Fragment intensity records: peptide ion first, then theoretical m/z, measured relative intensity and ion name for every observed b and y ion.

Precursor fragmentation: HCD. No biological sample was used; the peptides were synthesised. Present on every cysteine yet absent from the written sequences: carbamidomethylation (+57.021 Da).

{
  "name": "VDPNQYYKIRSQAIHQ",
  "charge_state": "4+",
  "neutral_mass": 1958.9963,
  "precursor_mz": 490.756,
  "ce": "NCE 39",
  "peakList": {"147.076": [80.2, "y1"], "215.103": [43.3, "b2"], "284.135": [100.0, "y2"], "397.219": [4.1, "y3"], "415.235": [2.4, "y10+++"], "420.228": [3.1, "y7++"], "468.257": [8.3, "y4"], "476.770": [12.3, "y8++"], "540.817": [12.1, "y9++"], "561.285": [2.8, "b9++"], "582.641": [2.9, "y14+++"], "622.349": [16.0, "y10++"], "683.347": [6.0, "y6"], "703.881": [15.5, "y11++"], "767.910": [6.3, "y12++"], "824.931": [9.4, "y13++"], "839.448": [6.0, "y7"], "952.532": [6.7, "y8"], "1080.627": [5.6, "y9"], "1121.563": [2.4, "b9"], "1243.691": [8.2, "y10"], "1406.754": [5.2, "y11"]}
}

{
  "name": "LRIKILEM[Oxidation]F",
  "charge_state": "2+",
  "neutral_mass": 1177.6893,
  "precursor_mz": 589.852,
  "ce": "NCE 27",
  "peakList": {"166.086": [37.0, "y1"], "270.192": [12.8, "b2"], "313.122": [64.8, "y2"], "383.277": [6.7, "b3"], "433.795": [19.0, "b7++"], "442.164": [18.5, "y3"], "507.312": [94.1, "b8++"], "511.371": [27.1, "b4"], "555.248": [20.2, "y4"], "624.456": [44.7, "b5"], "668.332": [11.8, "y5"], "737.540": [67.1, "b6"], "796.427": [5.6, "y6"], "866.582": [100.0, "b7"], "909.511": [12.2, "y7"], "1013.618": [8.5, "b8"], "1065.613": [7.4, "y8"]}
}

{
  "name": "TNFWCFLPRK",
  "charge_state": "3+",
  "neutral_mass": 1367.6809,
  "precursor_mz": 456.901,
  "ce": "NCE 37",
  "peakList": {"147.113": [3.5, "y1"], "200.637": [3.3, "y3++"], "216.098": [29.6, "b2"], "257.179": [1.5, "y4++"], "303.214": [4.7, "y2"], "330.713": [0.9, "y5++"], "363.166": [6.2, "b3"], "400.267": [100.0, "y3"], "410.729": [12.1, "y6++"], "503.768": [3.4, "y7++"], "513.351": [38.6, "y4"], "549.246": [1.7, "b4"], "577.302": [1.2, "y8++"], "660.419": [59.1, "y5"], "709.276": [1.5, "b5"], "820.450": [83.3, "y6"], "856.345": [0.5, "b6"], "1006.529": [14.1, "y7"]}
}